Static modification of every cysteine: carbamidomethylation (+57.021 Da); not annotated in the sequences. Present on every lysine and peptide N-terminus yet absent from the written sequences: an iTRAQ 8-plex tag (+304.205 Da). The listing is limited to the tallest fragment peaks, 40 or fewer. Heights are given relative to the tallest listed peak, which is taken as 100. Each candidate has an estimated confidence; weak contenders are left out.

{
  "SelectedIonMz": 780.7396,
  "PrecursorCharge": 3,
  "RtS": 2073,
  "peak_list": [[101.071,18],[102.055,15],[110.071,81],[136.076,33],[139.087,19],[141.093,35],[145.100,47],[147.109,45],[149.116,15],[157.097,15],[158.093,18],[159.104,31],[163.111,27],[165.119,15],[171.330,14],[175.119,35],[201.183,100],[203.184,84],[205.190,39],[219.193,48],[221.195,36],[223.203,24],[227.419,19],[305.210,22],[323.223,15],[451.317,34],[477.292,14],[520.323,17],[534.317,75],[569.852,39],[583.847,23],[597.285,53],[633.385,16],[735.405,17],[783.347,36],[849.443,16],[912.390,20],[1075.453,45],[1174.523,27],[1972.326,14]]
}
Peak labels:
| m/z | ion |
|---|---|
| 175.119 | y1 |
| 597.285 | y4 |
| 783.347 | y6 |
| 912.390 | y7 |
| 1075.453 | y8 |
| 1174.523 | y9 |
| 477.292 | b3 2+ |
| 534.317 | b4 2+ |
| 583.847 | b5 2+ |
| 633.385 | b6 2+ |
| 158.093 | y1-NH3 |
| 101.071 | immonium Q |
| 102.055 | immonium E |
| 136.076 | immonium Y |
ID: SKENVVYEADMQYR - 99%
Monoisotopic mass: 2339.2041 Da; Precursor error: -3.0 ppm; Intensity explained: 33%; Bond coverage: 8 of 13; Stretches of unproven order: S1-E3, A9-D10, M11-Y13

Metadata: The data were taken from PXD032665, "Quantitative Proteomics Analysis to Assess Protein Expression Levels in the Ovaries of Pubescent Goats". In terms of species, the sample is from Capra hircus. Recorded for this sample: strain: Anhui white goat; material: ovary; itraq mix: prepubertal and pubertal ovaries. The proteins underwent trypsin digestion. Instrument of acquisition: Q Exactive HF.